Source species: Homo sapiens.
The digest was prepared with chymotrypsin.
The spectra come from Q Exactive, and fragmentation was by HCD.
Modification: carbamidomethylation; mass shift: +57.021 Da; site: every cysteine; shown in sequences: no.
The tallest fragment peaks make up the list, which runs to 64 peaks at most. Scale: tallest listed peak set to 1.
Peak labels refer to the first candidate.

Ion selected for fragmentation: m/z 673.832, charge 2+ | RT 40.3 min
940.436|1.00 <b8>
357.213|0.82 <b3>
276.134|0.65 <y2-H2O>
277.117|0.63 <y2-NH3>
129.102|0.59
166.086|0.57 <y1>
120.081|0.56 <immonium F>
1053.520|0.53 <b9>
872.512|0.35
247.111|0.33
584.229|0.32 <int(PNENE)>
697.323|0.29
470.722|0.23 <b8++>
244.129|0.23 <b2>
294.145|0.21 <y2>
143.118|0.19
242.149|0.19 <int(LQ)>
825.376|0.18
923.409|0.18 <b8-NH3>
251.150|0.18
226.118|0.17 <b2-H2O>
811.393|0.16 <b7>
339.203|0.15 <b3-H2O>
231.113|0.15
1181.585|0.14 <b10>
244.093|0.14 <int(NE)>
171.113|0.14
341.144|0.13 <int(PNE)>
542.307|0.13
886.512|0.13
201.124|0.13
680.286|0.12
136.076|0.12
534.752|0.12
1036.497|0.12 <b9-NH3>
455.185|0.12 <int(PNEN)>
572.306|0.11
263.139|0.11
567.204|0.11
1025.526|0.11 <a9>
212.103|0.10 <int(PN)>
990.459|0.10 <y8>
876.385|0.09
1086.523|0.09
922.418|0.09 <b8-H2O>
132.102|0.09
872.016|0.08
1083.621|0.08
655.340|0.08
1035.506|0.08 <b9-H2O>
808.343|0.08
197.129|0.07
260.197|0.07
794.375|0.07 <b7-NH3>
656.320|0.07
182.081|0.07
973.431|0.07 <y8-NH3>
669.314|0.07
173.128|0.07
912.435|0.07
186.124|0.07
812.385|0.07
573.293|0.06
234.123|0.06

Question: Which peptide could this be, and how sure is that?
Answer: KDIPNENELQF
P(correct): 99%